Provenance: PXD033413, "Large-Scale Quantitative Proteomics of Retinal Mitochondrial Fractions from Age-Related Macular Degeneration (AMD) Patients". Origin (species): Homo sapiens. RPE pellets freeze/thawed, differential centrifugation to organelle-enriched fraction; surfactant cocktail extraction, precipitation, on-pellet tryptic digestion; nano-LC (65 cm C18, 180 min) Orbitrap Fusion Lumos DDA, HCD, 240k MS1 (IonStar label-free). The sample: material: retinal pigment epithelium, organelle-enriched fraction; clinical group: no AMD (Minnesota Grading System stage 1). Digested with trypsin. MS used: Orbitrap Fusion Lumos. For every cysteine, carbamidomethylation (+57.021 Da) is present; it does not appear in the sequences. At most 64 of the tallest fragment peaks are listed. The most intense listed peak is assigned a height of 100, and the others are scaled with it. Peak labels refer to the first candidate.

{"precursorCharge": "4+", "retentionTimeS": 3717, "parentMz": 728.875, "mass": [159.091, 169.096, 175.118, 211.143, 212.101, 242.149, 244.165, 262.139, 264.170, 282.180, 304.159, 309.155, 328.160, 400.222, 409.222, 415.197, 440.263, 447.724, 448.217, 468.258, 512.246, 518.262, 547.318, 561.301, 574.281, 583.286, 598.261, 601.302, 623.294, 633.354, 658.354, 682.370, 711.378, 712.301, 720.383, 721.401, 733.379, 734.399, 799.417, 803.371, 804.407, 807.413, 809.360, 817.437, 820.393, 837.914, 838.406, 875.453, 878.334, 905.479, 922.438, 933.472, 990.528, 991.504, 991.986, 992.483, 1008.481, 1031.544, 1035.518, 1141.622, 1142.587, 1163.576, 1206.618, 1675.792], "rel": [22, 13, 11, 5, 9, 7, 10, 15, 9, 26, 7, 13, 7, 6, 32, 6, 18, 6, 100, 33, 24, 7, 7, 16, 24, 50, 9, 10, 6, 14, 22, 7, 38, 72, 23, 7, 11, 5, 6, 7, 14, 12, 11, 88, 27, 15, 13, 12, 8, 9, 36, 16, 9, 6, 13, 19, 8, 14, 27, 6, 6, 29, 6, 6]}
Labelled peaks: 244.17 y2 +PK, 633.35 y6, 720.38 y7 +S, 817.44 y8 +P, 409.22 y8++, 1141.62 y11 +PNI, 875.45 y17++, 734.40 y21+++, 598.26 b5, 712.30 b6 +N, 809.36 b7 +P, 922.44 b8 +L, 1035.52 b9 +L, 518.26 b9++, 1163.58 b10 +Q, 837.91 b15++, 991.99 b18++ +PPN, 799.42 y8-H2O, 400.22 y8-H2O++, 309.16 int(NPP), 512.25 int(PGKDN), 574.28 int(PSSSSK), 992.48 b18++ M+1
Proposed peptides:
- [Gln->pyro-Glu]-QTFTHNPLLQPGKDNPPNIPSSSSKPK, 99%
Chemical formula: C129H202N36O41
Cleavages seen: 13 of 26
Protein: Mitochondrial inner membrane protein OXA1L (OXA1L, Q15070)
Location: 399-425
Species: Homo sapiens